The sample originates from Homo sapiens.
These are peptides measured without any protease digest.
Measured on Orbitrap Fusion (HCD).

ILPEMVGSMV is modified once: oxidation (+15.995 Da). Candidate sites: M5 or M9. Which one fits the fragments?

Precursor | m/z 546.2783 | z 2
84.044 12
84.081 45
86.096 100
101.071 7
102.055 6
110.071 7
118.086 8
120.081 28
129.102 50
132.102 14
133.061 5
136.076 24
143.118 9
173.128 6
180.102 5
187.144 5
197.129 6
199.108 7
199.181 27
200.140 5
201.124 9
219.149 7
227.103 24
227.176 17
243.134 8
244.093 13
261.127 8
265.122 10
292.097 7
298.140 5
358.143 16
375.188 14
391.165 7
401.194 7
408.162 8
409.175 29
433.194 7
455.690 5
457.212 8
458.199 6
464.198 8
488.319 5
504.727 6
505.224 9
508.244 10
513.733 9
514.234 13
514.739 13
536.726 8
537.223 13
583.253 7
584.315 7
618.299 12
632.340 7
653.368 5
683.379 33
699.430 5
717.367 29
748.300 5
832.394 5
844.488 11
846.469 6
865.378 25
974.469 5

The modification is located at M9, i.e. ILPEMVGSM[Oxidation]V. Ion(s) y2 at 265.122, y4 at 409.175 and b6 at 683.379: match for M9, no match for M5.

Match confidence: 0.99
Labelled peaks: 118.086 y1 | 265.122 y2 | 409.175 y4 | 508.244 y5 | 865.378 y8 | 227.176 b2 | 584.315 b5 | 683.379 b6 | 974.469 b9 | 201.124 y2-CH4SO | 391.165 y4-H2O | 199.181 a2 | 292.097 internal GSM[Oxidation] | 358.143 internal PEM | 457.212 internal PEMV | 514.234 internal PEMVG | 84.044 immonium E-H2O | 86.096 immonium L/I | 102.055 immonium E